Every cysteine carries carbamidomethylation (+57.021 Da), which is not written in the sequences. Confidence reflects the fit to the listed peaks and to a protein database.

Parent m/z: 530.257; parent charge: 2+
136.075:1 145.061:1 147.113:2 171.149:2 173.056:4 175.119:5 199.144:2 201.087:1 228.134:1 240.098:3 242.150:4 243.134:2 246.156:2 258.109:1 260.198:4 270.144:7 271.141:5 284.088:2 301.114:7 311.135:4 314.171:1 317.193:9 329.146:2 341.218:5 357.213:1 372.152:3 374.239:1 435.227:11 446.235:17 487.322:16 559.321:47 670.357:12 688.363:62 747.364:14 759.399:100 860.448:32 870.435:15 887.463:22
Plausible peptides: {"[Carbamyl]-EQAELEAAR": "90%"}
Chemical formula: C42H70N14O18 | Explained intensity: 77% | Cleavages seen: 8 of 8 | From protein: Plectin (PLEC, Q15149) | Taxon: Homo sapiens | Precursor neutral mass: 1058.499 Da
Peak annotations: y1 at 175.12, y2 at 246.16, y3 at 317.19, y4 at 446.24, y5 at 559.32, y6 at 688.36, y7 at 759.40, y8 at 887.46, b1 at 173.06, b2 at 301.11, b3 at 372.15, y6-H2O at 670.36, y8-NH3 at 870.44, y8-H2O++ at 435.23, b2-NH3 at 284.09, a1 at 145.06, internal AE at 201.09, internal EL at 243.13, internal QAE-H2O at 311.14, internal AEL at 314.17, internal QAE at 329.15

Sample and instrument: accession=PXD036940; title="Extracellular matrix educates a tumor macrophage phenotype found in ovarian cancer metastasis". This sample is of Homo sapiens origin. Conditions of this sample: clinical group: ovarian cancer metastasis; extract: ECM enrichment, urea solubilization, trypsin digest. The peptides result from digestion with trypsin. Measured on Q Exactive.